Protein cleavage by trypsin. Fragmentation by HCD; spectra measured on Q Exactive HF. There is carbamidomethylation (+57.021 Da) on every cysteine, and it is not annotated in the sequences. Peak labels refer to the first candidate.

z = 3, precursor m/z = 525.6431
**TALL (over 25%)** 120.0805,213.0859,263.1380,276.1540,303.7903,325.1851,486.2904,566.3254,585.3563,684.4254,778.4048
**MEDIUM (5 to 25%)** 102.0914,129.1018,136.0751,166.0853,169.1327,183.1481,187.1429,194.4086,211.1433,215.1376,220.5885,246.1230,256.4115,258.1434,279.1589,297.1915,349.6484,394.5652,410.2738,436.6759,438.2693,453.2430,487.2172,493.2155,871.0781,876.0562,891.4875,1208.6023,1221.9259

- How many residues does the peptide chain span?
  15 residues in total.

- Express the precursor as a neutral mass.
  In daltons, 1573.907, from (m/z − 1.00728) × 3.

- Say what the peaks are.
  276.1540 y2
486.2904 y4
585.3563 y5
684.4254 y6
211.1433 b2
325.1851 b4
438.2693 b5
566.3254 b6
778.4048 b8
891.4875 b9
129.1018 y1-H2O
258.1434 y2-H2O
183.1481 a2
297.1915 a4
410.2738 a5
213.0859 int(PD)
453.2430 int(PGGIQ)

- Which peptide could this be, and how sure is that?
  LPGGIQPDLVVPIEK
Conf.: 0.98

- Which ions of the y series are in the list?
  y2, y4, y5 and y6.

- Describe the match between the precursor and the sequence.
  The computed m/z is 525.6433; the error is therefore -0.3 ppm.

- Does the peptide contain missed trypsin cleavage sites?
  There are none.